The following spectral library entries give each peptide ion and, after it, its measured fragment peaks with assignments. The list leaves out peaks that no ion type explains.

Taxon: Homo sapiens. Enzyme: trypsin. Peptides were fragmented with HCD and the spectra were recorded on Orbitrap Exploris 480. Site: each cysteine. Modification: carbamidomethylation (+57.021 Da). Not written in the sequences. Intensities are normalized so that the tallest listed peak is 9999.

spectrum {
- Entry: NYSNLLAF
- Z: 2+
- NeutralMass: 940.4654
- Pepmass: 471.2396
m/z | height | Annotation
----- | ----- | -----
120.081 | 7836 | immonium F
136.076 | 1446 | immonium Y
157.134 | 285 | internal LA-CO
166.087 | 9999 | y1
185.128 | 540 | internal LA
199.182 | 311 | internal LL-CO
200.140 | 254 | internal NL-CO
202.083 | 1023 | internal SN
227.176 | 308 | internal LL
228.135 | 485 | internal NL
237.124 | 2815 | y2
250.119 | 1555 | a2
278.114 | 1255 | b2
297.157 | 179 | internal SNL-H2O
315.167 | 896 | internal SNL
347.135 | 554 | b3-H2O
365.146 | 665 | b3
428.250 | 209 | internal SNLL
461.179 | 765 | b4-H2O
462.164 | 197 | b4-NH3
478.230 | 284 | internal YSNL
479.191 | 589 | b4
564.276 | 441 | a5
574.266 | 242 | b5-H2O
575.245 | 719 | b5-NH3
592.273 | 2810 | b5
688.330 | 284 | b6-NH3
705.361 | 273 | b6
}
Reliability: firm